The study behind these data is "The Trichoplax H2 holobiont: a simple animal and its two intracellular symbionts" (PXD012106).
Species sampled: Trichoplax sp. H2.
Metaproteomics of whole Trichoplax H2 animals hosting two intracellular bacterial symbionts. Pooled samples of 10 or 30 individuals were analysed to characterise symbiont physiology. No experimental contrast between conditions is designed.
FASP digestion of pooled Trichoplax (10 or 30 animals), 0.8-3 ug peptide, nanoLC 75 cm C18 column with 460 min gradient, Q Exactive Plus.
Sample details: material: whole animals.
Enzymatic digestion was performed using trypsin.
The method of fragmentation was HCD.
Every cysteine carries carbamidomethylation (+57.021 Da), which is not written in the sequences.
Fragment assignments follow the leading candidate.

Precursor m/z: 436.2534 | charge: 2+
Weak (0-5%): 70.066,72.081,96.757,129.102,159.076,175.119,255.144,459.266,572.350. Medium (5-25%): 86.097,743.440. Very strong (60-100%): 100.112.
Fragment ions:
m/z 72.081: imm(V)
m/z 86.097: imm(L/I)
m/z 159.076: a2
m/z 175.119: y1
m/z 459.266: y4
m/z 572.350: y5
Putative peptide: DALINVAR (prob. 0.90)
Calculated mass: 870.4923 Da | Share of listed intensity explained: 12% | Source protein: T-complex protein 1 subunit zeta (TRIADDRAFT_38421, B3SAN6) | Observed mass: 870.492 Da